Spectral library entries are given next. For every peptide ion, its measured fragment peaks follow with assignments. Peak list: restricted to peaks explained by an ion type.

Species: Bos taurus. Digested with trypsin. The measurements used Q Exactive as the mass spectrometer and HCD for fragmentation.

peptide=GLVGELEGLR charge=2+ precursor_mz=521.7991
> 143.118:4450 = a2
> 171.113:2159 = b2
> 175.118:2101 = y1
> 286.140:891 = int. VGE
> 294.182:848 = y5^2
> 345.224:1244 = y3
> 587.355:2390 = y5
> 716.387:1521 = y6
> 773.416:9999 = y7
> 872.480:3859 = y8
Estimated probability: 0.99

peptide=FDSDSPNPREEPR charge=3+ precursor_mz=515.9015
> 175.119:1539 = y1
> 185.092:1289 = int. SP
> 235.107:3774 = a2
> 263.103:3354 = b2
> 272.171:8349 = y2
> 497.757:1795 = y8^2
> 541.272:9096 = y9^2
> 598.784:1400 = y10^2
> 642.302:9999 = y11^2
> 690.812:1853 = y12-H2O^2
> 691.313:1887 = y12-H2O^2 13C
> 699.816:6201 = y12^2
> 977.485:608 = y8-NH3
Estimated probability: 0.99